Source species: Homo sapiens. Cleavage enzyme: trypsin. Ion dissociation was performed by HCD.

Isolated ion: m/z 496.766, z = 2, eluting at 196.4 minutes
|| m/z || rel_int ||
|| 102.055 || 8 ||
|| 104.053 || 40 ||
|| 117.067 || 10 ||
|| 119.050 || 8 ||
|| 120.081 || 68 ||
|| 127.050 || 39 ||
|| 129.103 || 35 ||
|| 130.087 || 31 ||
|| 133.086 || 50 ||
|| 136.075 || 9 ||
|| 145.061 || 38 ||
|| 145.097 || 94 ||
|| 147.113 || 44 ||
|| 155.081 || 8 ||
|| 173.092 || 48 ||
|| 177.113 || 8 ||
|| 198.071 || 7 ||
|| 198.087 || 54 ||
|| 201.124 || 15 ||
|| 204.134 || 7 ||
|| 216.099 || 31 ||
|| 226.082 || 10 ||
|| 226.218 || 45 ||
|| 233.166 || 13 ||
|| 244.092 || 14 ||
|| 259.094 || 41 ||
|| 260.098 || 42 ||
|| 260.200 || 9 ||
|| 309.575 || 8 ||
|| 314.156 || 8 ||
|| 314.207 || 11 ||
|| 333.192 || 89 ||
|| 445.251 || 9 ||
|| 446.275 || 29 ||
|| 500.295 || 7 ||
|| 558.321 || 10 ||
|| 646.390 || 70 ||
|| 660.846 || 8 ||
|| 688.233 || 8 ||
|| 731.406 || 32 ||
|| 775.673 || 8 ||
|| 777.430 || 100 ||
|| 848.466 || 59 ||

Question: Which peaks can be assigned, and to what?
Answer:
| m/z | ion |
|---|---|
| 147.113 | y1 |
| 333.192 | y2 |
| 446.275 | y3 |
| 646.390 | y5 |
| 777.430 | y6 |
| 848.466 | y7 |
| 145.061 | b1 |
| 216.099 | b2 |
| 129.103 | y1-H2O |
| 130.087 | y1-NH3 |
| 198.087 | b2-H2O |
| 117.067 | a1 |
| 201.124 | internal-SL |
| 314.207 | internal-SLL |
| 445.251 | internal-MSLL |
| 104.053 | immonium M |

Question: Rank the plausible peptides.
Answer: {"(carb)-TAMSLLWK": "near certain"}

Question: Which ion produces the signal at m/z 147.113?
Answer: The annotation at m/z 147.113 is y1, which stands for the last residue (K), charge 1+.

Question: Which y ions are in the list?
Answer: y1, y2, y3, y5, y6 and y7.

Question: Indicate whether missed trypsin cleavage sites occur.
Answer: None present.